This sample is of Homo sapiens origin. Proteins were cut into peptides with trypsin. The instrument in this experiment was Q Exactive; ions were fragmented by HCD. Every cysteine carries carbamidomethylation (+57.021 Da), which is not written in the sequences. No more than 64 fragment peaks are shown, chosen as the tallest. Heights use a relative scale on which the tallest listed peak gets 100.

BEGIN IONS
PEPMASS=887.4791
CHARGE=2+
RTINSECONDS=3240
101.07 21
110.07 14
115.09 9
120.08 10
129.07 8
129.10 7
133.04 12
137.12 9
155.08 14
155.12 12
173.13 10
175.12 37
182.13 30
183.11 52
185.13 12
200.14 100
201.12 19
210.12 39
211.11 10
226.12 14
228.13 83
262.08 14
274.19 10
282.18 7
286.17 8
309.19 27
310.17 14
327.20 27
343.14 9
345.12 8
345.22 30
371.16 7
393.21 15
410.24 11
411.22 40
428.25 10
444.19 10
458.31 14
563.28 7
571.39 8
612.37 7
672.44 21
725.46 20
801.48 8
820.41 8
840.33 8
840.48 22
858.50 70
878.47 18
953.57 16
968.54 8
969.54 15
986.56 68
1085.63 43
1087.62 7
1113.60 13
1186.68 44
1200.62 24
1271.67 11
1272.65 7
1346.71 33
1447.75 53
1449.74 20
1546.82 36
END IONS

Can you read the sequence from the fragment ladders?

Precursor record: m/z 887.4791 | charge 2+ | neutral mass 1772.944 Da.

y ladder, read from the C-terminal end, beginning with water plus a proton (19.018):
y1 175.12: +156.10 = R
y2 274.19: +99.07 = V
y3 345.22: +71.03 = A
y4 458.31: +113.09 = L/I
y5 571.39: +113.08 = L/I
y6 672.44: +101.05 = T
y7 801.48: +129.04 = E
y8 858.50: +57.02 = G
y9 986.56: +128.06 = Q
y10 1085.63: +99.07 = V
y11 1186.68: +101.05 = T
y12 1346.71: +160.03 = C(+57.02)
y13 1447.75: +101.04 = T
y14 1546.82: +99.07 = V
Going from the last y ion to the whole peptide (MH+): 227.13 = a gap that could be A + R, or L/I + N, or Q + V

b ladder, starting at 1.007 for a proton, read from the N-terminus:
b2 228.13: +227.12 = a gap that could be A + R, or L/I + N, or Q + V
b3 327.20: +99.07 = V
b4 428.25: +101.05 = T

From these steps alone: <227.12>VTCTVQGETLLAVR. Read L as L or I.

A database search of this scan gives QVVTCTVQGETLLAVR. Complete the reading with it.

Gap 227.12 -> QV (227.127)
The whole peptide comes to 1772.945 Da, against 1772.944 measured.

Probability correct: 0.99
Fragment matches:
a2 200.14
b2 228.13
y8 858.50
y9 986.56
y13 1447.75
int(VT-H2O) 183.11
y11 1186.68
y10 1085.63
b4-NH3 411.22
b2-H2O 210.12
y1 175.12
y14 1546.82
y12 1346.71
y3 345.22
b3 327.20
b3-H2O 309.19
a1 101.07
y6 672.44
int(VT) 201.12
precursor-H2O++ 878.47
y9-NH3 969.54
int(TC) 262.08
y4 458.31
b3-NH3 310.17
imm. C(cam) 133.04
int(LA) 185.13
b4-H2O 410.24
int(VT-CO) 173.13
y2 274.19
b4 428.25
b2-NH3 211.11
y9-H2O 968.54
y5 571.39
y7 801.48